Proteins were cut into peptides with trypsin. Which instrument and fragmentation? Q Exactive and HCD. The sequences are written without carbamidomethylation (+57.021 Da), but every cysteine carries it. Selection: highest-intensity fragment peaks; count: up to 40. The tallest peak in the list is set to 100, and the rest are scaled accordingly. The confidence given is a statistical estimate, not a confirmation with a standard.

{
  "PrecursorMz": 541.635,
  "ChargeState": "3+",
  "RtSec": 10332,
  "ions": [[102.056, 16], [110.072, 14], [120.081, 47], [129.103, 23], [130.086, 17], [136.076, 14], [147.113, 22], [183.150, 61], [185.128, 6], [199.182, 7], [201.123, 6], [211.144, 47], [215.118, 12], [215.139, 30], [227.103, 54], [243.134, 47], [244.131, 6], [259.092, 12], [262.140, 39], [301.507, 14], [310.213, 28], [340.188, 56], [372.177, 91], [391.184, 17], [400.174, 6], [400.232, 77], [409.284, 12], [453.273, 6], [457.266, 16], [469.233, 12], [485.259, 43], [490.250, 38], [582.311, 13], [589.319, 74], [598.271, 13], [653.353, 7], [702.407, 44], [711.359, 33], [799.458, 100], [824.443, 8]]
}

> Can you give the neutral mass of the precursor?
The m/z less the proton mass (1.00728), all multiplied by 3, is 1621.883 Da.

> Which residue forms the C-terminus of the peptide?
K, that is, lysine.

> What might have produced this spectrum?
IEEIPELPLVVEDK, probability 0.99

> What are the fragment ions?
m/z 147.113: y1
m/z 262.140: y2
m/z 391.184: y3
m/z 490.250: y4
m/z 589.319: y5
m/z 702.407: y6
m/z 799.458: y7
m/z 400.232: y7++
m/z 243.134: b2
m/z 372.177: b3
m/z 485.259: b4
m/z 582.311: b5
m/z 711.359: b6
m/z 824.443: b7
m/z 129.103: y1-H2O
m/z 130.086: y1-NH3
m/z 244.131: y2-H2O
m/z 215.139: a2
m/z 457.266: a4
m/z 183.150: int IP-CO
m/z 211.144: int IP
m/z 227.103: int PE
m/z 259.092: int EE
m/z 310.213: int PLV
m/z 340.188: int EIP
m/z 409.284: int PLVV
m/z 453.273: int IPEL
m/z 469.233: int EEIP
m/z 653.353: int PLVVED
m/z 102.056: imm(E)

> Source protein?
Ribosomal protein L4 (RPL4, A0A8V0Z4U8, Gallus gallus), residues 145 to 158 (other genes whose proteins hold it: 2).

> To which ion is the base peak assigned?
m/z 799.458 corresponds to y7, i.e. the last 7 residues (PLVVEDK), charge 1+.

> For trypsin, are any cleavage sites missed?
The peptide contains none.

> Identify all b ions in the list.
b2, b3, b4, b5, b6 and b7.